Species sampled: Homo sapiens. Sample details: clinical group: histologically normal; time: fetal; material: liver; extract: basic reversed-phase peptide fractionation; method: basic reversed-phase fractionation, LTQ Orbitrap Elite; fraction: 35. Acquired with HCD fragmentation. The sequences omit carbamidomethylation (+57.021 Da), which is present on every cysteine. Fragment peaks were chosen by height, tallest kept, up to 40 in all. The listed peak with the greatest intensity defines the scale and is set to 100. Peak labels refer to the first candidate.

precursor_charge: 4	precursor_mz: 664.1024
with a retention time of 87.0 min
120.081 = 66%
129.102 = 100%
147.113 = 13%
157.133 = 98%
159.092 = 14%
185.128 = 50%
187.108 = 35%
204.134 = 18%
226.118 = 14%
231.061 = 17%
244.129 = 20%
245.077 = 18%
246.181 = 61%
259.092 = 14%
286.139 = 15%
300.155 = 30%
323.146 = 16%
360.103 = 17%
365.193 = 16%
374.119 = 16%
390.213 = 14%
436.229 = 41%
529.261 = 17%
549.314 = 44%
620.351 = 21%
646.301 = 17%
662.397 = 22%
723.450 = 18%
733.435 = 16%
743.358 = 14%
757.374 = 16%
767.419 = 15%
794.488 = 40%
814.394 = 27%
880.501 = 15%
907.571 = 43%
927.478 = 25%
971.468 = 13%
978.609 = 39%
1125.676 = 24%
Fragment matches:
246.18	y2 +KV
723.45	y6
794.49	y7 +A
907.57	y8 +L
978.61	y9 +A
1125.68	y10 +F
185.13	b2 +LA
300.16	b3 +D
757.37	b7
814.39	b8 +G
927.48	b9 +L
157.13	a2
231.06	internal DD
244.13	internal DK
245.08	internal DE
259.09	internal EE
286.14	internal ADV
323.15	internal ANH
360.10	internal DDE
365.19	internal NHL
374.12	internal DEE
436.23	internal LANH
120.08	imm. F
Candidates:
- LADVDKDGLLDDEEFALANHLIKV [90%]
Mods: none | Theoretical neutral mass: 2652.3647 Da | Error: +6.0 ppm | Share of listed intensity explained: 64% | Bond coverage: 11 of 23